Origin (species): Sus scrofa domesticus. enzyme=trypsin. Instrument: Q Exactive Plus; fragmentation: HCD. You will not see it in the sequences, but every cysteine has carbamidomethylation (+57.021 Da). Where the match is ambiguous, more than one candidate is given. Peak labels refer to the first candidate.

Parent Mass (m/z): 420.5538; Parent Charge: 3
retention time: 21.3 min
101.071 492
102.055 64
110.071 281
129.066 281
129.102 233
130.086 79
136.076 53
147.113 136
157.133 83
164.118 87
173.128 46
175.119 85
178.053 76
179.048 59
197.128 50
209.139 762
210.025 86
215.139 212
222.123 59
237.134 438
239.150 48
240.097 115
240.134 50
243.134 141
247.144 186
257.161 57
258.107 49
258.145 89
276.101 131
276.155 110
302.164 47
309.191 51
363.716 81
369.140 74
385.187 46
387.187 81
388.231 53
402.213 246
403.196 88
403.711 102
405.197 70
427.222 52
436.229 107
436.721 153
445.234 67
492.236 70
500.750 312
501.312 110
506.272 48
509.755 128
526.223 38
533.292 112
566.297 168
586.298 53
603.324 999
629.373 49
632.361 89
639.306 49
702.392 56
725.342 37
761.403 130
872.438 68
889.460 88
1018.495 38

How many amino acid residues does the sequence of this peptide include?
11 residues long.

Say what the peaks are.
147.113 → y1 +K
276.155 → y2 +E
405.197 → y3 +E
533.292 → y4 +K
632.361 → y5 +V
761.403 → y6 +E
889.460 → y7 +Q
445.234 → y7++
1018.495 → y8 +E
509.755 → y8++
566.297 → y9++ +L
129.066 → b2 +GA
129.102 → y1-H2O
130.086 → y1-NH3
258.145 → y2-H2O
387.187 → y3-H2O
872.438 → y7-NH3
436.229 → y7-H2O++
436.721 → y7-NH3++
500.750 → y8-H2O++
101.071 → a2
102.055 → imm(E)

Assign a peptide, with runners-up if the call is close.
GALEQEVKEEK
Assignment confidence: 99%

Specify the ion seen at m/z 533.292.
The peak at m/z 533.292 is assigned to y4, which represents the last 4 residues (KEEK), charge 1+.